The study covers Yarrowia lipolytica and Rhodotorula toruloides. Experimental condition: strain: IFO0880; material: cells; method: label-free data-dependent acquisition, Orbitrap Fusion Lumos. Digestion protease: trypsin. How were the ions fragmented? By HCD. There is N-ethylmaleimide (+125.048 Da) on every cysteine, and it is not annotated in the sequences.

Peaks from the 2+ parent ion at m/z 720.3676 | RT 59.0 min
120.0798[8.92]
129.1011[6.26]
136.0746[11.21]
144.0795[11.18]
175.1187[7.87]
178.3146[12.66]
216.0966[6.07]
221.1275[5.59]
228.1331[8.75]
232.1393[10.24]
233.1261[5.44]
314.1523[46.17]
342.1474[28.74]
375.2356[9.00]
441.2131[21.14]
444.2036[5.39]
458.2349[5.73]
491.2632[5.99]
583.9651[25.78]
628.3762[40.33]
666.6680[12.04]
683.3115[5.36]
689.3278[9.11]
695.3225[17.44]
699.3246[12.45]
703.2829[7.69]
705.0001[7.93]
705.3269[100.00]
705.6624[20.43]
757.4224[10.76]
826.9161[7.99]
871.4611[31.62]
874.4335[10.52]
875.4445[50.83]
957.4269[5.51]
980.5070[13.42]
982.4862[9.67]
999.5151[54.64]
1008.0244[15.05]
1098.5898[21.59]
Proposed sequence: CLVQNEPGVLSR (secure)
Modified residues: only the fixed ones
Elemental formula: C61H102N18O20S
Theoretical neutral mass: 1438.7238 Da
Precursor error: -2.2 ppm
Share of listed intensity explained: 43%
Neutral mass: 1438.721 Da
Specificity: one end was not made by the enzyme
Residues the ladder does not order: C1-L2, P7-V9, L10-S11
Ion assignments:
ion	m/z
y(1)	175.1187
y(3)	375.2356
y(6)	628.3762
y(7)	757.4224
y(8)	871.4611
y(9)	999.5151
y(10)	1098.5898
b(2)	342.1474
b(3)	441.2131
b(5)	683.3115
y(9)-17	982.4862
y(9)-18^2+	491.2632
a(2)	314.1523
internal-VQ	228.1331